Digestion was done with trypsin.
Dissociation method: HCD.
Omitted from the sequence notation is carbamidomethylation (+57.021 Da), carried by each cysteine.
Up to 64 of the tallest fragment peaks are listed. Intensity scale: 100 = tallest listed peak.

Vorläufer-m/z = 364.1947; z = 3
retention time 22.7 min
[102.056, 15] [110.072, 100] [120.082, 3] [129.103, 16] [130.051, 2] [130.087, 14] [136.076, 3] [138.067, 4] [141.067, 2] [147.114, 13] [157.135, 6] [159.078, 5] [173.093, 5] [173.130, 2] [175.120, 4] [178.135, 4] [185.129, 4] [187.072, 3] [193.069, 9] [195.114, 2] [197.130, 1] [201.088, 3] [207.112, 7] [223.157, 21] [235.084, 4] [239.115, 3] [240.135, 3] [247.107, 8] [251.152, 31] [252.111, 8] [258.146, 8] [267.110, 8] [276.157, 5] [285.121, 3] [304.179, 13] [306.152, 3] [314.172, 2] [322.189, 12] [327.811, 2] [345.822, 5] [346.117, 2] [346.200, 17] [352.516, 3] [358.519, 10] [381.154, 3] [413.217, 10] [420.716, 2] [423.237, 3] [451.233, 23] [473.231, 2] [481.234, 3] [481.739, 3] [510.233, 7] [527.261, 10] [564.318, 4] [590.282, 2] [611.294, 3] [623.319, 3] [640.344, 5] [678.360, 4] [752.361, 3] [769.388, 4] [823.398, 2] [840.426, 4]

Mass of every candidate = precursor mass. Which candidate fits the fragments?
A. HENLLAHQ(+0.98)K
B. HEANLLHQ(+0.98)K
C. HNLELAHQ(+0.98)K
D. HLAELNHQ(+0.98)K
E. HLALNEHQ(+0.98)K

It is D, HLAELNHQ(+0.98)K. Match counts for b and y ions: 7 for A, 6 for B, 6 for C, 14 for D and 10 for E.

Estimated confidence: very high
Matched peaks:
ion	m/z
y1	147.11
y2	276.16
y3	413.22
y3^2	207.11
y4	527.26
y5	640.34
y6	769.39
y7	840.43
y7^2	420.72
b2	251.15
b3	322.19
b4	451.23
b5	564.32
b6	678.36
y1-H2O	129.10
y1-NH3	130.09
y2-H2O	258.15
y4-NH3	510.23
y5-NH3	623.32
y6-NH3	752.36
y7-NH3	823.40
b3-H2O	304.18
a2	223.16
a4	423.24
precursor-NH3^3	358.52
int. LA-CO	157.14
int. AE-CO	173.09
int. LA	185.13
int. AE	201.09
int. HQ(+0.98)-CO	239.12
int. NH	252.11
int. HQ(+0.98)	267.11
int. LAE	314.17
int. NHQ(+0.98)	381.15
immonium E	102.06
immonium H	110.07